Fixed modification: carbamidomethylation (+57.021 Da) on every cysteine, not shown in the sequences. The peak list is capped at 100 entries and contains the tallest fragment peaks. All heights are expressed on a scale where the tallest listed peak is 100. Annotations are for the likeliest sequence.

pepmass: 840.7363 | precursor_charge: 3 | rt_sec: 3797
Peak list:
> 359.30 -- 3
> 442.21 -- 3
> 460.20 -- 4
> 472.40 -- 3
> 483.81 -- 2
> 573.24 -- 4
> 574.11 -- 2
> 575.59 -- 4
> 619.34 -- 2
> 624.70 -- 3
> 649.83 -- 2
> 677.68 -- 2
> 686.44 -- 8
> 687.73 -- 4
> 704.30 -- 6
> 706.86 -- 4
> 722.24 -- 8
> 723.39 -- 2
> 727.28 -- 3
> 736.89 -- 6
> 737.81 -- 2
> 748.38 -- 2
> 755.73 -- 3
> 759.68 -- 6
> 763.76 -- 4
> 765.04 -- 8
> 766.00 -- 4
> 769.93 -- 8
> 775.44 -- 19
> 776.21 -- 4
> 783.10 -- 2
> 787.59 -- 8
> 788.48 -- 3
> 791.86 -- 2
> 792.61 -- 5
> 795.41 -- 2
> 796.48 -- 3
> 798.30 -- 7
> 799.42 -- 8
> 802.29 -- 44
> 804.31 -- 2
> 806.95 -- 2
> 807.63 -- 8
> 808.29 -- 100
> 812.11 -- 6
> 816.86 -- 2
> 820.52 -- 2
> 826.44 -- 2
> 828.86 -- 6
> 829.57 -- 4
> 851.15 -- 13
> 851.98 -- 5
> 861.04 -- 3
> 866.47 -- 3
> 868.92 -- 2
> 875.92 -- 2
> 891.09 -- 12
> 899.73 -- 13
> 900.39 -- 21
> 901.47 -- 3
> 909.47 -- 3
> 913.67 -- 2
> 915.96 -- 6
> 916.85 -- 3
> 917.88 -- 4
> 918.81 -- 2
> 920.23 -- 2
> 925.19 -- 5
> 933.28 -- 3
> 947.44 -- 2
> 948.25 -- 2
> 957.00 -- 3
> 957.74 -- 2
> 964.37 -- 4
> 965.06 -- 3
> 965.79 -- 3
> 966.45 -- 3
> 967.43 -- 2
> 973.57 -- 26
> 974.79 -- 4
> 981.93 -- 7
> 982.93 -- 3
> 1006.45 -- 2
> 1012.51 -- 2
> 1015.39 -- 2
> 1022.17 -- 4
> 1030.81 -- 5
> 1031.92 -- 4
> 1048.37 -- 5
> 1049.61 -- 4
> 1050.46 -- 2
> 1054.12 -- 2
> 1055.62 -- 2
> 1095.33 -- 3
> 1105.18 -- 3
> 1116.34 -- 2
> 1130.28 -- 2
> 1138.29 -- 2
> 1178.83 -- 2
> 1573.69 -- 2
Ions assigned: 808.29: prec-H3PO4+++, 802.29: y14-H3PO4++, 973.57: y16++, 900.39: y15++, 851.15: y15-H3PO4++ or y14++, 891.09: y15-H2O++, 686.44: y6, 787.59: y13++, 722.24: b7, 799.42: y7, 981.93: y17-H3PO4++, 1048.37: b10, 460.20: b5, 917.88: b16++, 442.21: b5-H2O, 472.40: y4, 359.30: y3, 1055.62: y18-H3PO4++, 723.39: b7 isotope, 947.44: b9, 1573.69: y13
Best match: AGPSFDFPKTPS[+79.9663]S[+79.9663]QNLLTLLAR 90% / AGPSFDFPKT[+79.9663]PSS[+79.9663]QNLLTLLAR 5%
Mods: phosphorylation on S12 and phosphorylation on S13 | Chemical formula: C107H172N28O38P2 | Error: +0.3 ppm | Stretches of unproven order: A1-F5, P8-K9, P11-N15, L17-T18, L20-R22

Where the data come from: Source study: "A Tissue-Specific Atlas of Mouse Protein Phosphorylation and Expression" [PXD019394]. The sample was sourced from Mus musculus. Sample details: run type: fraction series; material: testis; extract: phosphopeptides, SCX-IMAC enrichment; fraction: 4. The protease used was trypsin. Fragment spectra were generated by CID and measured on LTQ Orbitrap. The fragment scans are low resolution (about ±0.5 m/z).